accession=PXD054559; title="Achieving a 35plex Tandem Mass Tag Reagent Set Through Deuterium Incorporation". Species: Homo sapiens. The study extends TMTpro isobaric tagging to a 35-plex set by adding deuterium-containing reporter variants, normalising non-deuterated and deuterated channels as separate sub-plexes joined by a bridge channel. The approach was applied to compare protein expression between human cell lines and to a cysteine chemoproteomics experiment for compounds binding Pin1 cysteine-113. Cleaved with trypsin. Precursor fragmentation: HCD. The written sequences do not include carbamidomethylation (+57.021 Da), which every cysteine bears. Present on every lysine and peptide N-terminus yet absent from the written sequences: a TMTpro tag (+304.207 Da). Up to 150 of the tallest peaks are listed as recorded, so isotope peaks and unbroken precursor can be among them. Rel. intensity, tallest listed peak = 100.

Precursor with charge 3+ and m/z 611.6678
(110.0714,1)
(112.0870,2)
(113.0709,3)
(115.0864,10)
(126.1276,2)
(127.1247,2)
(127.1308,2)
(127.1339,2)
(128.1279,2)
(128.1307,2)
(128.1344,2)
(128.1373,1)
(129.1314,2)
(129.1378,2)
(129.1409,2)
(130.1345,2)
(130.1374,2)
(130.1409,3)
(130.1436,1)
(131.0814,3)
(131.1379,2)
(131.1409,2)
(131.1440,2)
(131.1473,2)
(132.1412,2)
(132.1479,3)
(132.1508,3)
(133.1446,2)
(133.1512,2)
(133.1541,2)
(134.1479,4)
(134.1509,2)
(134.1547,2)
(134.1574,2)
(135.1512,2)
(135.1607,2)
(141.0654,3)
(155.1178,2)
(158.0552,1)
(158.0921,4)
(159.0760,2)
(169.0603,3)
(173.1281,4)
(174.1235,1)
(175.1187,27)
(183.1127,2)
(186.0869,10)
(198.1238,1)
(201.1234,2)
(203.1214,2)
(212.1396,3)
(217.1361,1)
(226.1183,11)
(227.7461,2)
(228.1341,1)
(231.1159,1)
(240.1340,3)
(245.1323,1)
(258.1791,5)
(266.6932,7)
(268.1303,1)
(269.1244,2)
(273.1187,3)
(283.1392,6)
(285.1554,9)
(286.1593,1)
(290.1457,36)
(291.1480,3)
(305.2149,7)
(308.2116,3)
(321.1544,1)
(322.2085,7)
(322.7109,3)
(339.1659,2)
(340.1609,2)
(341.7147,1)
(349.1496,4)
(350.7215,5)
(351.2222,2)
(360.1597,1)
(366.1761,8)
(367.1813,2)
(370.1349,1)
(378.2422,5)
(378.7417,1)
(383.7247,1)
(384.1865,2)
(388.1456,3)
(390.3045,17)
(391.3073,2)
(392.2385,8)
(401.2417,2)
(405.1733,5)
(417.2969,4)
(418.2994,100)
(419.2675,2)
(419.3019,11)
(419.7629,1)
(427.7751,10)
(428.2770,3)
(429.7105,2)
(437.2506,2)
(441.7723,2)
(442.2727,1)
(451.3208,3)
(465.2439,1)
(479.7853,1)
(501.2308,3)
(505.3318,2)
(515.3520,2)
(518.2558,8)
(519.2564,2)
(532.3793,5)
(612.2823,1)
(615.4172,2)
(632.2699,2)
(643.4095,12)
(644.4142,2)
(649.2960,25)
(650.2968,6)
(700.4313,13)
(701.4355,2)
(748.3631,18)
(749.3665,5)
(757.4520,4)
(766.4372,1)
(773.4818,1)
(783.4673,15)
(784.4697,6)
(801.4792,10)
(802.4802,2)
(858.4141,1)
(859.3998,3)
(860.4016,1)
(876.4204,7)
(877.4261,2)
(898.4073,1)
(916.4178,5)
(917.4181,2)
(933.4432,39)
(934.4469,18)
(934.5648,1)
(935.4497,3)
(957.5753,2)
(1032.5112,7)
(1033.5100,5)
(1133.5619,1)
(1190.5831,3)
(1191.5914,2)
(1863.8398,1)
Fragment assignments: 175.12 = y1 +R, 290.15 = y2 +D, 405.17 = y3 +D, 518.26 = y4 +L, 649.30 = y5 +M, 748.36 = y6 +V, 876.42 = y7 +Q, 933.44 = y8 +G, 1032.51 = y9 +V, 1133.56 = y10 +T, 1190.58 = y11 +G, 418.30 = b1 +I, 515.35 = b2 +P, 643.41 = b3 +Q, 700.43 = b4 +G, 801.48 = b5 +T, 957.58 = b7 +VG, 158.09 = y1-NH3, 273.12 = y2-NH3, 388.15 = y3-NH3, 501.23 = y4-NH3, 632.27 = y5-NH3, 366.18 = y6-NH3++, 858.41 = y7-H2O, 859.40 = y7-NH3, 429.71 = y7-H2O++, 916.42 = y8-NH3, 783.47 = b5-H2O, 390.30 = a1, 615.42 = a3, 773.48 = a5, 131.08 = internal-GT-CO, 141.07 = internal-GT-H2O, 159.08 = internal-GT, 173.13 = internal-TV-CO, 183.11 = internal-TV-H2O, 186.09 = internal-QG, 198.12 = internal-PQ-CO, 201.12 = internal-TV, 203.12 = internal-VM-CO, 217.14 = internal-ML-CO, 226.12 = internal-PQ, 228.13 = internal-QV, 231.12 = internal-VM, 245.13 = internal-ML, 283.14 = internal-PQG, 285.16 = internal-VGQ, 360.16 = internal-MLD, 384.19 = internal-PQGT, 112.09 = Imm-R-NH3, 305.21 = cleaved tag, 126.13 = reporter, 127.12 = reporter, 127.13 = reporter, 127.13 = reporter, 128.13 = reporter, 128.13 = reporter, 128.13 = reporter, 128.14 = reporter, 129.13 = reporter, 129.14 = reporter, 129.14 = reporter, 130.13 = reporter, 130.14 = reporter, 130.14 = reporter, 130.14 = reporter, 131.14 = reporter, 131.14 = reporter, 131.14 = reporter, 131.15 = reporter, 132.14 = reporter, 132.15 = reporter, 132.15 = reporter, 133.14 = reporter, 133.15 = reporter, 133.15 = reporter, 134.15 = reporter, 134.15 = reporter, 134.15 = reporter, 134.16 = reporter, 135.15 = reporter, 135.16 = reporter, 286.16 = internal-VGQ isotope, 291.15 = y2 isotope, 391.31 = a1 isotope, 419.30 = b1 isotope, 519.26 = y4 isotope, 644.41 = b3 isotope, 650.30 = y5 isotope, 701.44 = b4 isotope, 749.37 = y6 isotope, 784.47 = b5-H2O isotope, 802.48 = b5 isotope, 860.40 = y7-NH3 isotope, 877.43 = y7 isotope, 917.42 = y8-NH3 isotope, 934.45 = y8 isotope, 935.45 = y8 2nd isotope, 1033.51 = y9 isotope, 1191.59 = y11 isotope
Possible sequences:
1. IPQGTVGQVMLDDR (prob. 0.99)
PTMs: only the fixed ones; Bonds covered: 13 of 13; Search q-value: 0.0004; Protein: Nucleoporin NUP188 (NUP188, Q5SRE5); Location: 513-526; Order taken from the database: none